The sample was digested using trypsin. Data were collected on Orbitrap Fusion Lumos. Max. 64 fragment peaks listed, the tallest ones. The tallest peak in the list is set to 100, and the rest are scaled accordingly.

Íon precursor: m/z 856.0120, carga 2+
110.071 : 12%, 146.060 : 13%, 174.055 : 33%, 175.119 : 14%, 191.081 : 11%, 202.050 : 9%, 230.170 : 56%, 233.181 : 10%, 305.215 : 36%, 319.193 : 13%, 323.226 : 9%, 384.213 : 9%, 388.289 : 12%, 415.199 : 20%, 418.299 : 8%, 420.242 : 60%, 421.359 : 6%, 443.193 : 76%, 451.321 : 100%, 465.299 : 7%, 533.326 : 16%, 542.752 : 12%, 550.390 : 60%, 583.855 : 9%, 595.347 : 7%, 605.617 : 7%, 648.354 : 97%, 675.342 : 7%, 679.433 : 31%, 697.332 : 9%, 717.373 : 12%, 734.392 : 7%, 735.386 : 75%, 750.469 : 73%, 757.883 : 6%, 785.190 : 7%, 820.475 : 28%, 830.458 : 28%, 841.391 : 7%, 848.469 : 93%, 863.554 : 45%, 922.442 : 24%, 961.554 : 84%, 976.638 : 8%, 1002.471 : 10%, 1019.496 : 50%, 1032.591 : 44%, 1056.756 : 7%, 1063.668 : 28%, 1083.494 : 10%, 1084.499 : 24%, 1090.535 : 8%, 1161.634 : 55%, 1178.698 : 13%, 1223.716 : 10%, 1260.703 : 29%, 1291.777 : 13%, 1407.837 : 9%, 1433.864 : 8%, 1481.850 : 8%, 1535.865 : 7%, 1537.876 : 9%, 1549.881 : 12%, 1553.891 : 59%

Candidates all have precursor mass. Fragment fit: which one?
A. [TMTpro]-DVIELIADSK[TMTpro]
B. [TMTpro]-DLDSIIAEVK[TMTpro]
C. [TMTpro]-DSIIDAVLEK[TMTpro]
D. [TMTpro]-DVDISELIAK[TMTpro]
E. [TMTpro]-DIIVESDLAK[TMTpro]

B

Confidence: very high, 99%
Labelled peaks: 451.321 is y_1 | 550.390 is y_2 | 679.433 is y_3 | 750.469 is y_4 | 863.554 is y_5 | 976.638 is y_6 | 1063.668 is y_7 | 1178.698 is y_8 | 1291.777 is y_9 | 420.242 is b_1 | 533.326 is b_2 | 648.354 is b_3 | 735.386 is b_4 | 848.469 is b_5 | 961.554 is b_6 | 1032.591 is b_7 | 1161.634 is b_8 | 1260.703 is b_9 | 717.373 is b_4-H2O | 830.458 is b_5-H2O | 820.475 is a_5 | 305.215 is whole tag